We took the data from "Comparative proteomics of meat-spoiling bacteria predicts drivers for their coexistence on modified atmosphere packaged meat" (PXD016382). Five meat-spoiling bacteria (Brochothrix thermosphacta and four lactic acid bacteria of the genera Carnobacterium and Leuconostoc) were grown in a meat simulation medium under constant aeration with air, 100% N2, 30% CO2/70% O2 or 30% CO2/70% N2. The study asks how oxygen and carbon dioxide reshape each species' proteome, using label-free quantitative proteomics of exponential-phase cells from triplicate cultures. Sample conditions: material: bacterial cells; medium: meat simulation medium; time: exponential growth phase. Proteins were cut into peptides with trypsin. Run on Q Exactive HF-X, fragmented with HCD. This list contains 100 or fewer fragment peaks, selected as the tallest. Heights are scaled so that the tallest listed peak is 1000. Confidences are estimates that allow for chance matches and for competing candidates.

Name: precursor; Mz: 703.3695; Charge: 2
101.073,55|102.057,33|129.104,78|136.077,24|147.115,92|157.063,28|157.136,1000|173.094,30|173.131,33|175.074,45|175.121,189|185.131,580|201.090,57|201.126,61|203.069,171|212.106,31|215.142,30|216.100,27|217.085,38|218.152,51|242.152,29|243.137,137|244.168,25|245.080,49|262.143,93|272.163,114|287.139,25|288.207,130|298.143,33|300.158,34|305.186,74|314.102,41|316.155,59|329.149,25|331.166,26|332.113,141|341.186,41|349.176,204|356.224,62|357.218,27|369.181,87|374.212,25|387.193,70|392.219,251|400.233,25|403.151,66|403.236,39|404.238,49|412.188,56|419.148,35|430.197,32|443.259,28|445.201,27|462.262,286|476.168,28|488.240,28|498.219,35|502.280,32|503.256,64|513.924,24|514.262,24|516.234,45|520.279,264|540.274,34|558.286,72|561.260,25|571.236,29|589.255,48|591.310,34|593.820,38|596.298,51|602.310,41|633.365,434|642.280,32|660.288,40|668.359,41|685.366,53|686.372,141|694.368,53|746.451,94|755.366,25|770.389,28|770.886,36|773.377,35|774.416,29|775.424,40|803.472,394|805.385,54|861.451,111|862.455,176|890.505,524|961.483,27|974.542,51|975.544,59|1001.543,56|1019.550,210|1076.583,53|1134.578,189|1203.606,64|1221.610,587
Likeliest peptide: ALSDESGIIQSSAK 99%
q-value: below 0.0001; Measured neutral mass: 1404.724 Da
Ion assignments: y(1) at 147.115 | y(2) at 218.152 | y(3) at 305.186 | y(4) at 392.219 | y(5) at 520.279 | y(6) at 633.365 | y(7) at 746.451 | y(8) at 803.472 | y(9) at 890.505 | y(10) at 1019.550 | y(11) at 1134.578 | y(12) at 1221.610 | b(2) at 185.131 | b(3) at 272.163 | b(4) at 387.193 | b(5) at 516.234 | b(7) at 660.288 | b(8) at 773.377 | y(1)-H2O at 129.104 | y(2)-NH3 at 201.126 | y(4)-H2O at 374.212 | y(5)-NH3 at 503.256 | y(10)-H2O at 1001.543 | y(12)-H2O at 1203.606 | b(4)-H2O at 369.181 | b(7)-H2O at 642.280 | b(8)-H2O at 755.366 | a(2) at 157.136 | a(3) at 244.168 | a(5) at 488.240 | prec-H2O 2+ at 694.368 | int(SS-H2O) at 157.063 | int(SS) at 175.074 | int(SD) at 203.069 | int(QS) at 216.100 | int(ES) at 217.085 | int(IQ) at 242.152 | int(DE) at 245.080 | int(LSD-H2O) at 298.143 | int(SDE-H2O) at 314.102 | int(LSD) at 316.155 | int(SDE) at 332.113 | int(SDES) at 419.148 | int(LSDE) at 445.201 | immonium Q at 101.073 | immonium E at 102.057
Apparently also in the isolation window: AEQTISATLANER [z=2] - y(1) at 175.121 | b(2) at 201.090 | b(3) at 329.149 | b(4) at 430.197 | y(7) at 774.416 | y(8) at 861.451 | y(9) at 974.542